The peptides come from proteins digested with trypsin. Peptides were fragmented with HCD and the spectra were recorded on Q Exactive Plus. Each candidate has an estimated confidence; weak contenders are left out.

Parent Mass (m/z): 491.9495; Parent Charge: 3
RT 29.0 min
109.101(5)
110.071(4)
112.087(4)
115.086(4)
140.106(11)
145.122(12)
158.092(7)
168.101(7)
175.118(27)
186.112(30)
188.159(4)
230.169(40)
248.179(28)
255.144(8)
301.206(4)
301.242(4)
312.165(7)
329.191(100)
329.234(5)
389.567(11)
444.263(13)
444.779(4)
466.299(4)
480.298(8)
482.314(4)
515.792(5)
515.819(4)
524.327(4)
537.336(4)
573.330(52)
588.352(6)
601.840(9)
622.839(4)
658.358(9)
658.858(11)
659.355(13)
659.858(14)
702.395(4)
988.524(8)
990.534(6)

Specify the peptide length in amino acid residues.
Length: 10 residues.

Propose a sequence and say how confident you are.
[+229.1629]-VDK[+229.1629]SAADGPR, probability 99%

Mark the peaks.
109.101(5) n/a
110.071(4) n/a
112.087(4) imm R-NH3
115.086(4) n/a
140.106(11) n/a
145.122(12) n/a
158.092(7) y1-NH3
168.101(7) n/a
175.118(27) y1
186.112(30) n/a
188.159(4) n/a
230.169(40) intact tag
248.179(28) n/a
255.144(8) y2-NH3
301.206(4) n/a
301.242(4) a1
312.165(7) y3-NH3
329.191(100) y3
329.234(5) b1
389.567(11) n/a
444.263(13) b2
444.779(4) b4^2
466.299(4) n/a
480.298(8) b5^2
482.314(4) n/a
515.792(5) y8^2
515.819(4) b6^2
524.327(4) n/a
537.336(4) n/a
573.330(52) b7^2
588.352(6) n/a
601.840(9) b8^2
622.839(4) n/a
658.358(9) n/a
658.858(11) n/a
659.355(13) n/a
659.858(14) n/a
702.395(4) n/a
988.524(8) n/a
990.534(6) n/a

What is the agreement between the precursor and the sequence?
Expected m/z 491.9524; deviation -5.8 ppm.

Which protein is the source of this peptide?
Phenylalanine--tRNA ligase alpha subunit (Farsa, Q8C0C7), residues 115 to 124; number of other genes with the same peptide: 1.